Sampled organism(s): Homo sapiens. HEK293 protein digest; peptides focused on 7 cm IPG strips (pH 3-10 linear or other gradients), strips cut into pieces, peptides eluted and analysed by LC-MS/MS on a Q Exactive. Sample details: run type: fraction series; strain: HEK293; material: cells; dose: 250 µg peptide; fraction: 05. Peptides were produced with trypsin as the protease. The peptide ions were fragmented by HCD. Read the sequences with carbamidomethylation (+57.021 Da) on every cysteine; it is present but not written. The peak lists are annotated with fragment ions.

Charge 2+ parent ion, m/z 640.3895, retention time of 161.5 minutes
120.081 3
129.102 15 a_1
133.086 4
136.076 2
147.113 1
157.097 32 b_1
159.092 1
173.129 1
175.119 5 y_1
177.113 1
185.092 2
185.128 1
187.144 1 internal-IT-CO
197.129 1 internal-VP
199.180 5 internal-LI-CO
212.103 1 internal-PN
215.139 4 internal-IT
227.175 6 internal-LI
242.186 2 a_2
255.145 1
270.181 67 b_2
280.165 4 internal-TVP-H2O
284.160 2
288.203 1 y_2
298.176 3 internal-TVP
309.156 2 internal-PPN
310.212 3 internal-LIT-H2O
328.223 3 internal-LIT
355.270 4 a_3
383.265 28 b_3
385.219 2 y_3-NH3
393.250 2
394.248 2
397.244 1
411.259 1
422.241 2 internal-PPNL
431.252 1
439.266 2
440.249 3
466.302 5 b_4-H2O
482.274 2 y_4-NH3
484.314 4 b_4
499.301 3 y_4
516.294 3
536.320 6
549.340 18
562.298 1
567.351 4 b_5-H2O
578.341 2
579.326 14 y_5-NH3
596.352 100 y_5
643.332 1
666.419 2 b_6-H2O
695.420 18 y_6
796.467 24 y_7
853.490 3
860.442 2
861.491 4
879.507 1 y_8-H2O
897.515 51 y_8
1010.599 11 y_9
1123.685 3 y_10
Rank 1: [Carbamyl]-ILITTVPPNLR [0.99]
Theoretical neutral mass: 1278.7660 Da
Share of listed intensity explained: 86%
Backbone bonds with an ion: 9 of 10
Source protein: Interleukin enhancer-binding factor 2 (ILF2, Q12905)
Organism: Homo sapiens
Precursor neutral mass: 1278.764 Da